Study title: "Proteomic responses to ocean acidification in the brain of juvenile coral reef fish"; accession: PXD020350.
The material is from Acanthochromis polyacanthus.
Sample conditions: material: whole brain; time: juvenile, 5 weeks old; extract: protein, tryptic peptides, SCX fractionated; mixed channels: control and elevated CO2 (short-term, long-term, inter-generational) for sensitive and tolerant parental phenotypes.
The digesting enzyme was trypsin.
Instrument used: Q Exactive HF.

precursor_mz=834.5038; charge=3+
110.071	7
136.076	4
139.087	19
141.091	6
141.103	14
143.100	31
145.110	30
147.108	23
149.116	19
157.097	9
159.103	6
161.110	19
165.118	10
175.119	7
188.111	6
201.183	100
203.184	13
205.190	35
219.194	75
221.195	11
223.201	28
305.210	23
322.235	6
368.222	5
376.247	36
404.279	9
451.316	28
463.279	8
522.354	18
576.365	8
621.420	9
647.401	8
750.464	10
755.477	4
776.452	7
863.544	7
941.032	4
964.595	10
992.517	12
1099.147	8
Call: (itraq8)-ASLAETDK(itraq8)ITLEVAK(itraq8)
Reliability: near certain
Mods: an iTRAQ 8-plex tag on the N-terminus, an iTRAQ 8-plex tag on K8 and an iTRAQ 8-plex tag on K15
Formula: C90[13C]21H193N26[15N]3O34
Share of listed intensity explained: 27%
Bonds covered: 12 of 14
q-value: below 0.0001
Precursor neutral mass: 2500.490 Da
Residues the ladder does not order: T6-D7, K8-I9
Peak labels: 305.210 tag ion; 376.247 b1; 451.316 y1; 463.279 b2; 522.354 y2; 576.365 b3; 621.420 y3; 647.401 b4; 750.464 y4; 776.452 b5; 863.544 y5; 941.032 b12++; 964.595 y6; 992.517 b7